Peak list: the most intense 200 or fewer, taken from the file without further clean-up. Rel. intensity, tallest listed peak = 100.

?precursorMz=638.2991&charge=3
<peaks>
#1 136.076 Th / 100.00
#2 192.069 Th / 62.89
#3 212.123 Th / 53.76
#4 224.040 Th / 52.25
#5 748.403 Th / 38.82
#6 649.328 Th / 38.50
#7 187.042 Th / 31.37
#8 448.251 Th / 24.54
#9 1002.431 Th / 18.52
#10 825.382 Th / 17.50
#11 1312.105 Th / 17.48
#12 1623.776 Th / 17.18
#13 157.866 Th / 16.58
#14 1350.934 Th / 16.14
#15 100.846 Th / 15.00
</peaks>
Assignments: 448.251 y4, 649.328 y6 +SN, 748.403 y7 +V, 1002.431 b9, 136.076 imm(Y)
Rank 1: KWNTNAGDDYVSNGPFK (very likely)
Modifications: none | Elemental formula: C85H121N23O28 | Calculated mass: 1911.8751 Da | Precursor error: +0.2 ppm | Share of listed intensity explained: 42% | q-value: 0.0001 | Precursor neutral mass: 1911.875 Da

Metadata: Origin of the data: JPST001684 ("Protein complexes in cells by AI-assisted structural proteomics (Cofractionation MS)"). Sample organism: Bacillus subtilis subsp. subtilis str. 168. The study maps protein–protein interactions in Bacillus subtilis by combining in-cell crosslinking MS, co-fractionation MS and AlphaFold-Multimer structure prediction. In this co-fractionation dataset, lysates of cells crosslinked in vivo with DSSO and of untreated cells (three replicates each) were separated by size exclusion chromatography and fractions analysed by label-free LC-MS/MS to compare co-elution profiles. The sample: strain: 168. The proteins had been digested by trypsin. The instrument was Q Exactive.